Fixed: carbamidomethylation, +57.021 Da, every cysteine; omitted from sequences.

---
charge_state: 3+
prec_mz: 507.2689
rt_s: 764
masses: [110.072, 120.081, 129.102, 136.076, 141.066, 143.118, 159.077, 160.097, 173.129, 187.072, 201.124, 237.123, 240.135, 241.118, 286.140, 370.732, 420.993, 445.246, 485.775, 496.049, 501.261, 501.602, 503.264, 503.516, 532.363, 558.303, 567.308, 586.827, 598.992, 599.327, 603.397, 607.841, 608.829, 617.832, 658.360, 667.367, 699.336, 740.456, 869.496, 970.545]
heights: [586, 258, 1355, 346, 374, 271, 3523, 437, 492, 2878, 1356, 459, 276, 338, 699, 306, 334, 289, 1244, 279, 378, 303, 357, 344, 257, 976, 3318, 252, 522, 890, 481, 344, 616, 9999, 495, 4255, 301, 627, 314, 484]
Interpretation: DAVTYTEHAKRKT (confident)
Elemental formula: C65H106N20O22; Monoisotopic mass: 1518.7791 Da; Share of listed intensity explained: 82%; Bonds covered: 8 of 12; From protein: Histone H4 (H4C1, P62805); Precursor neutral mass: 1518.785 Da
Labelled peaks: {"110.072": "imm. H", "136.076": "imm. Y", "159.077": "a2", "173.129": "int VT-CO", "187.072": "b2", "201.124": "int VT", "286.140": "b3", "370.732": "y6++", "445.246": "y11+++", "485.775": "y8++", "501.261": "prec-H2O+++", "532.363": "y4", "558.303": "y9-H2O++", "567.308": "y9++", "603.397": "y5", "608.829": "y10-H2O++", "617.832": "y10++", "658.360": "y11-H2O++", "667.367": "y11++", "740.456": "y6", "869.496": "y7", "970.545": "y8"}

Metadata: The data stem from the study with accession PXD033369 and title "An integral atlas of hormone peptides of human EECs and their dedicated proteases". In terms of species, the sample is from Homo sapiens. Human ileum-derived organoids with doxycycline-inducible NEUROG3 were differentiated into enteroendocrine cells to study prohormone processing. CRISPR-Cas9 knockouts of hormone-processing proteases (PCSK1, PCSK2, PCSK1/PCSK2, CPE, CPB1 and others) were compared with parental and wild-type sibling clones by peptidomics of intracellular lysates and stimulated secretomes, in technical triplicates. Recorded for this sample: genotype: wild type. Prep note: protease digestion skipped. The mass spectrometer used for acquisition was Orbitrap Exploris 480.